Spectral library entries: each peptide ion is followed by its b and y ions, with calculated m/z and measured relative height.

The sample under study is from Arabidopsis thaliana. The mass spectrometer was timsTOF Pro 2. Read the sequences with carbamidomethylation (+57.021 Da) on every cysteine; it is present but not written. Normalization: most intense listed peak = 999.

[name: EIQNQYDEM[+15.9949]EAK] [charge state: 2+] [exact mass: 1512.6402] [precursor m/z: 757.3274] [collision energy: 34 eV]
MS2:
371.193=751 [b3]
485.235=711 [b4]
494.228=903 [y4]
613.294=999 [b5]
738.297=431 [y6]
901.361=576 [y7]
1029.419=496 [y8]

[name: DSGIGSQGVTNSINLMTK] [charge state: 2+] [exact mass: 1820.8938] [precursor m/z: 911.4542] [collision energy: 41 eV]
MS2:
260.088=852 [b3]
373.172=191 [b4]
379.201=742 [y3]
430.193=720 [b5]
492.285=889 [y4]
517.225=419 [b6]
606.328=529 [y5]
645.284=889 [b7]
702.305=940 [b8]
719.412=521 [y6]
806.444=999 [y7]
902.421=683 [b10]
920.487=478 [y8]
1021.535=595 [y9]
1177.625=507 [y11]
1305.683=397 [y12]
1392.715=720 [y13]
1449.737=367 [y14]

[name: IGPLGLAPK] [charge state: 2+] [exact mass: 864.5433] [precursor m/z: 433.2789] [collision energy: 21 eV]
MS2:
315.203=591 [y3]
381.250=739 [b4]
438.271=378 [b5]
485.308=952 [y5]
598.392=508 [y6]
695.445=999 [y7]
752.466=567 [y8]

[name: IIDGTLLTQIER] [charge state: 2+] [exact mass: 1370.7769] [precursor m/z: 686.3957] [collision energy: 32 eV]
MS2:
342.202=615 [b3]
417.246=457 [y3]
500.271=201 [b5]
613.356=999 [b6]
646.352=816 [y5]
726.440=268 [b7]
759.436=384 [y6]
827.487=463 [b8]
872.520=505 [y7]
955.546=676 [b9]
973.568=786 [y8]
1030.589=664 [y9]
1145.616=347 [y10]
1258.700=317 [y11]

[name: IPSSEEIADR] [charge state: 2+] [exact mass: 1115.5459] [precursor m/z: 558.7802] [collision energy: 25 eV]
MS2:
211.144=271 [b2]
361.183=208 [y3]
474.267=362 [y4]
514.251=999 [b5]
603.310=208 [y5]
643.293=515 [b6]
732.352=285 [y6]
819.384=321 [y7]
827.415=235 [b8]
906.416=552 [y8]
1003.469=592 [y9]

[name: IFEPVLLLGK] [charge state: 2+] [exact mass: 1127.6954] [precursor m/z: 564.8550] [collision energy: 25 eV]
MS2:
390.202=281 [b3]
543.386=999 [y5]
586.324=755 [b5]
739.508=548 [y7]
868.550=377 [y8]
1015.619=259 [y9]

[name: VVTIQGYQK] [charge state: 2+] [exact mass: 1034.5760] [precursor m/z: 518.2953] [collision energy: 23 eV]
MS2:
300.192=169 [b3]
495.256=434 [y4]
541.334=536 [b5]
623.315=333 [y5]
736.399=792 [y6]
837.446=999 [y7]
936.515=309 [y8]

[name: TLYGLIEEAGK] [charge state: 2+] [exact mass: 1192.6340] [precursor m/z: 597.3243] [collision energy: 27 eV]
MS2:
435.224=631 [b4]
533.257=74 [y5]
548.308=835 [b5]
646.341=999 [y6]
661.392=82 [b6]
759.425=270 [y7]
816.446=884 [y8]
979.509=688 [y9]
1092.594=352 [y10]

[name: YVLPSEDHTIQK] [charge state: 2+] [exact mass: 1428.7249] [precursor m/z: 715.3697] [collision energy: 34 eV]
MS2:
263.139=741 [b2]
388.255=781 [y3]
489.303=790 [y4]
626.362=556 [y5]
870.432=628 [y7]
941.436=765 [b8]
957.464=644 [y8]
1054.516=967 [y9]
1167.600=999 [y10]

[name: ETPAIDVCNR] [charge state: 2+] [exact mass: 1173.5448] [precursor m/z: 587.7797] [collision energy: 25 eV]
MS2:
399.187=602 [b4]
449.193=479 [y3]
512.271=684 [b5]
548.261=581 [y4]
627.298=130 [b6]
663.288=992 [y5]
776.372=999 [y6]
847.409=322 [y7]
944.462=657 [y8]